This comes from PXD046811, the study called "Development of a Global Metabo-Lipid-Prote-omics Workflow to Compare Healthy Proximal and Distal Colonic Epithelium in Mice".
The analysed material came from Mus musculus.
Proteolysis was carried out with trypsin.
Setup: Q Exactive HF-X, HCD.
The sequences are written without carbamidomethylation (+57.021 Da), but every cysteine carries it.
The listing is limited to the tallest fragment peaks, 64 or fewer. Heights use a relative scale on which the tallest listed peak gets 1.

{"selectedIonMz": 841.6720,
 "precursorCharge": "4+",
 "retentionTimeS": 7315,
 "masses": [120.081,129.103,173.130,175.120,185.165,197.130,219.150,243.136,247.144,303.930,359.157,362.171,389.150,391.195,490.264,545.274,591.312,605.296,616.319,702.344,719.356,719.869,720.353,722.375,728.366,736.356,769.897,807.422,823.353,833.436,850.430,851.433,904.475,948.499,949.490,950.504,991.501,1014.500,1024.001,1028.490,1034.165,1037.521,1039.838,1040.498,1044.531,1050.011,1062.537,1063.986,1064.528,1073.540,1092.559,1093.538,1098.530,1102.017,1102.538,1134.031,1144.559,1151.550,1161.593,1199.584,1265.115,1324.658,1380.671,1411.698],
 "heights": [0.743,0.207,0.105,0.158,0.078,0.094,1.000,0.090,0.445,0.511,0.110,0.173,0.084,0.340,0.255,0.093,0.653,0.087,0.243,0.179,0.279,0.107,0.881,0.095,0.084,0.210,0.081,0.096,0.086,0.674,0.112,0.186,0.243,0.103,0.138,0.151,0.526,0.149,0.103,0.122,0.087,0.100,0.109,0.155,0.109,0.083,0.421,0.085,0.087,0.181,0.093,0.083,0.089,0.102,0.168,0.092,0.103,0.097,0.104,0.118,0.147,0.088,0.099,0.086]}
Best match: VFDSGVMVIELQTHKEEEMVASALETVSER - 99%
Modifications: none
Theoretical neutral mass: 3362.6374 Da
Fragment assignments:
mz,ion
120.081,imm F
175.120,y1
219.150,a2
243.136,internal IE
247.144,b2
359.157,internal DSGV
362.171,b3
391.195,y3
490.264,y4
591.312,y5
605.296,b6
702.344,y6-18
720.353,y6
769.897,b14-18(2+)
833.436,y7
904.475,y8
948.499,b9
991.501,y9
1014.500,y18-18(2+)
1039.838,y28(3+)
1044.531,y10-18
1062.537,y10
1102.017,b19(2+)
1151.550,b20(2+)
1161.593,y11
1199.584,y21-18(2+)
1265.115,y22(2+)